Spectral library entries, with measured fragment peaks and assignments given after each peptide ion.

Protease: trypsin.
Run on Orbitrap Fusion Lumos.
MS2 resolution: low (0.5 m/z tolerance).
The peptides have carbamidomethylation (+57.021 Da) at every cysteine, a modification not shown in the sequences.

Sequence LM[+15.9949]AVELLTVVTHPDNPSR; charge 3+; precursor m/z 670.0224
picco 120.17: 532
picco 129.20: 370
picco 169.24: 259
picco 171.18: 278
picco 173.25: 197
picco 175.21: 285 y(1)
picco 180.18: 999 y(3) 2+
picco 181.27: 200
picco 197.21: 265
picco 199.19: 331
picco 201.24: 248
picco 227.35: 194
picco 229.21: 190
picco 244.21: 475
picco 261.15: 611 b(2)
picco 262.17: 185 y(2)
picco 300.26: 228
picco 332.26: 696 b(3)
picco 333.29: 230
picco 341.29: 240 y(3)-H2O
picco 342.25: 192
picco 350.25: 203
picco 358.26: 267
picco 385.14: 203
picco 403.25: 212 a(4)
picco 413.28: 195 b(4)-H2O
picco 442.30: 198
picco 473.34: 329 y(4)
picco 487.32: 236
picco 514.31: 252
picco 539.38: 234
picco 557.33: 227
picco 561.43: 187 y(10) 2+
picco 571.26: 194 y(5)-NH3
picco 586.34: 410
picco 606.70: 410
picco 611.52: 306
picco 649.04: 226
picco 652.43: 292
picco 653.38: 223
picco 661.57: 278
picco 683.47: 406
picco 685.38: 612 y(6)
picco 686.40: 230 y(6) iso1
picco 699.46: 216
picco 725.50: 216
picco 775.49: 213
picco 789.76: 454 y(14) 2+
picco 796.55: 353
picco 805.47: 263
picco 806.49: 356
picco 814.47: 540
picco 815.46: 189
picco 822.43: 251 y(7)
picco 839.52: 246
picco 852.51: 195
picco 874.46: 214 y(16) 2+ or b(16) 2+
picco 875.14: 428
picco 876.47: 305
picco 877.53: 490
picco 923.45: 314 y(8)
picco 924.50: 222 y(8) iso1
picco 1014.59: 193
picco 1022.54: 328 y(9)
Reliability: 0.99

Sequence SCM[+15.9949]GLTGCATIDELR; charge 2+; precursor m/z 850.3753
picco 105.12: 110
picco 175.10: 207 y(1)
picco 205.18: 140
picco 213.13: 73
picco 216.09: 77
picco 220.20: 56 a(2)
picco 222.07: 53
picco 226.18: 66
picco 244.11: 331
picco 245.10: 52
picco 248.09: 355 b(2)
picco 288.29: 270 y(2)
picco 290.25: 72
picco 300.26: 71
picco 302.14: 170
picco 303.17: 74
picco 316.26: 74
picco 318.20: 182
picco 357.19: 148
picco 365.12: 73
picco 395.25: 112 b(3)
picco 401.23: 57
picco 414.23: 44
picco 417.29: 345 y(3)
picco 419.28: 52
picco 434.21: 61 b(4)-H2O
picco 450.23: 66
picco 452.19: 257 b(4)
picco 463.21: 54
picco 473.24: 95
picco 501.28: 113
picco 532.34: 269 y(4)
picco 537.26: 290 a(5)
picco 538.23: 45
picco 543.31: 79
picco 547.25: 68 b(5)-H2O
picco 565.24: 100 b(5)
picco 587.33: 68
picco 602.36: 56
picco 645.39: 135 y(5)
picco 666.33: 42 b(6)
picco 729.08: 74
picco 746.42: 221 y(6)
picco 809.57: 61
picco 815.45: 51
picco 817.48: 280 y(7)
picco 818.52: 98 y(7) iso1
picco 841.60: 52 parent-H2O 2+
picco 909.52: 155
picco 973.47: 148
picco 977.51: 192 y(8)
picco 980.58: 143
picco 1034.52: 895 y(9)
picco 1035.50: 138 y(9) iso1
picco 1044.53: 175
picco 1093.67: 51
picco 1117.62: 44 y(10)-H2O
picco 1135.57: 999 y(10)
picco 1136.55: 154 y(10) iso1
picco 1248.62: 90 y(11)
picco 1279.60: 47
picco 1305.67: 225 y(12)
picco 1306.64: 58 y(12) iso1
picco 1343.75: 52
Reliability: 0.99